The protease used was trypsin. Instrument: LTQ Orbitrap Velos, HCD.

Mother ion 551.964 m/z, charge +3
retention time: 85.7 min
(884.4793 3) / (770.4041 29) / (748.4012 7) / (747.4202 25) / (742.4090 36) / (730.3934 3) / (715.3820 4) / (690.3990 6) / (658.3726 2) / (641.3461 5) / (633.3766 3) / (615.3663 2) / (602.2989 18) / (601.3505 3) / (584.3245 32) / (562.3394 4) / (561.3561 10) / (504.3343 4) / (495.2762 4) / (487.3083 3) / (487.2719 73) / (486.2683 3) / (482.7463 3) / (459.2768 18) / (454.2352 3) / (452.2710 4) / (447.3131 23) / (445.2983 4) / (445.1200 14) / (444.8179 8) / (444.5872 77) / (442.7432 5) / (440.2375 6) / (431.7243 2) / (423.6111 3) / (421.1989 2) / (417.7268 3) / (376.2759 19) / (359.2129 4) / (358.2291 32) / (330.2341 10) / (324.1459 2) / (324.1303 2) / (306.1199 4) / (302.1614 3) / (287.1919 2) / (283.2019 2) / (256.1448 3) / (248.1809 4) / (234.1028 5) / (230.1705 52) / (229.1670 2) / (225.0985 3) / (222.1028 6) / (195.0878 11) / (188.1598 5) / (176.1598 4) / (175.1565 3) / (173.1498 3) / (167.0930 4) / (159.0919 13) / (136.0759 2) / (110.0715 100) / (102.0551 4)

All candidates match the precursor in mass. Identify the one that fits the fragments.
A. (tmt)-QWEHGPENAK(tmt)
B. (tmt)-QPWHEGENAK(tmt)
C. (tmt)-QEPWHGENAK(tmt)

Candidate C, (tmt)-QEPWHGENAK(tmt).

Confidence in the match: 0.99
Fragment annotation:
110.0715 Imm-H
487.2719 b2
230.1705 whole tag
742.4090 a4
358.2291 b1
584.3245 b3
770.4041 b4
747.4202 y5
447.3131 y2
376.2759 y1
459.2768 a2
159.0919 Imm-W
195.0878 internal HG
330.2341 a1
561.3561 y3
690.3990 y4
442.7432 y6^2
102.0551 Imm-E
167.0930 internal HG-28
306.1199 internal HGE-18
884.4793 y6
454.2352 b5^2
730.3934 y5-17
482.7463 b6^2
324.1303 internal HGE
324.1459 internal WH
421.1989 internal PWH